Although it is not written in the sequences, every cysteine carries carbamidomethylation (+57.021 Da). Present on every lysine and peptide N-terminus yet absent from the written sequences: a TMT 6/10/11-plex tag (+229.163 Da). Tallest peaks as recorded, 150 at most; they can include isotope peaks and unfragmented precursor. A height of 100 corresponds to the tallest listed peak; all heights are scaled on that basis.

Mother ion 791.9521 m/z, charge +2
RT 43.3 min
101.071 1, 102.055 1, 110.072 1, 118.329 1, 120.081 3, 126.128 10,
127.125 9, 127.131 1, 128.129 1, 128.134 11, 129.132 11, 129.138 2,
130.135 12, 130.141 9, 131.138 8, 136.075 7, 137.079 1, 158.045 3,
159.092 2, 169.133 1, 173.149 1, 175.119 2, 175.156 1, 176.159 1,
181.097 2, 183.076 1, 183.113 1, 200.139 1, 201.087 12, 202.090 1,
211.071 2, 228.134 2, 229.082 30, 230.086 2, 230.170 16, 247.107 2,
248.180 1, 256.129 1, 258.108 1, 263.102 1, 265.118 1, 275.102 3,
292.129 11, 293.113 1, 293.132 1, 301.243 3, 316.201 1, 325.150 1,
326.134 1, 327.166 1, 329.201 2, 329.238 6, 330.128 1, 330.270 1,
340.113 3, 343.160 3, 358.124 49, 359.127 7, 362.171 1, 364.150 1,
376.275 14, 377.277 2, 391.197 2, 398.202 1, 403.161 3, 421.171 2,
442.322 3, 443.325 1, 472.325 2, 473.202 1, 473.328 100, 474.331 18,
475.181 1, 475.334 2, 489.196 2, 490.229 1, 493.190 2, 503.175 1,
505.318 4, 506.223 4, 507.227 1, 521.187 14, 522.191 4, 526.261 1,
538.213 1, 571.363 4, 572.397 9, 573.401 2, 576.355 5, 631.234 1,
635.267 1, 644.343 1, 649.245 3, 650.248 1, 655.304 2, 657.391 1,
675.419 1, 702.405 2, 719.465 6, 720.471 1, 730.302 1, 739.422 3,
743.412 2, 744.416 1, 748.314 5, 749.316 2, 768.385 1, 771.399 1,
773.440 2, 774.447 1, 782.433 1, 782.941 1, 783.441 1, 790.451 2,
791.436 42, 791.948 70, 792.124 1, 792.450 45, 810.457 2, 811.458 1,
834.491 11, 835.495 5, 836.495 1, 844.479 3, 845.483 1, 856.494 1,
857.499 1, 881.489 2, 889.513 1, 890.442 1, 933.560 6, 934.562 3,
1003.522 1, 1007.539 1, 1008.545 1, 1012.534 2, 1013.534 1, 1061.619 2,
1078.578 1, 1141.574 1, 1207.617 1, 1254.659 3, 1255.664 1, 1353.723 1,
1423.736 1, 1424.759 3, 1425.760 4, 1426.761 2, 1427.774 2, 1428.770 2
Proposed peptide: VLEMAAYAEK
Est. probability: 99%
Mods: only the fixed ones
Formula: C66[13C]8H121N13[15N]2O20S
Error: +3.4 ppm
Share of listed intensity explained: 38%
Bonds covered: 9 of 9
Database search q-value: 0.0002
From protein: Phosphate-specific transport system accessory protein PhoU (phoU, A0A6P1ZJ37)
Residues: 16-25
Neutral mass: 1581.890 Da
Residues the ladder does not order: none
Peak assignments: y1 (376.275), y2 (505.318), y3 (576.355), y4 (739.422), y5 (810.457), y6 (881.489), y7 (1012.534), y8 (1141.574), y9 (1254.659), b1 (329.238), b2 (442.322), b3 (571.363), b4 (702.405), b5 (773.440), b6 (844.479), b7 (1007.539), b8 (1078.578), b9 (1207.617), a1 (301.243), parent-H2O²⁺ (782.941), parent²⁺ (791.948), imm. E (102.055), imm. Y (136.075), cleaved tag (230.170), reporter ion (126.128), reporter ion (127.125), reporter ion (127.131), reporter ion (128.129), reporter ion (128.134), reporter ion (129.132), reporter ion (129.138), reporter ion (130.135), reporter ion (130.141), reporter ion (131.138), imm. Y+i (137.079), y1+i (377.277), b2+i (443.325), b5+i (774.447), parent-H2O²⁺+i (783.441), parent²⁺+i (792.450), y5+i (811.458), b6+i (845.483), b7+i (1008.545), y7+i (1013.534), y9+i (1255.664)

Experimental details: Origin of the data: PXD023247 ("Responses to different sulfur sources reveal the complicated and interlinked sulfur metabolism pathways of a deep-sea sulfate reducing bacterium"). The sample is from Oceanidesulfovibrio marinus. The sample: run type: fraction series; strain: CS1; material: cells. Protease used: trypsin. Run on Q Exactive Plus, fragmented with HCD.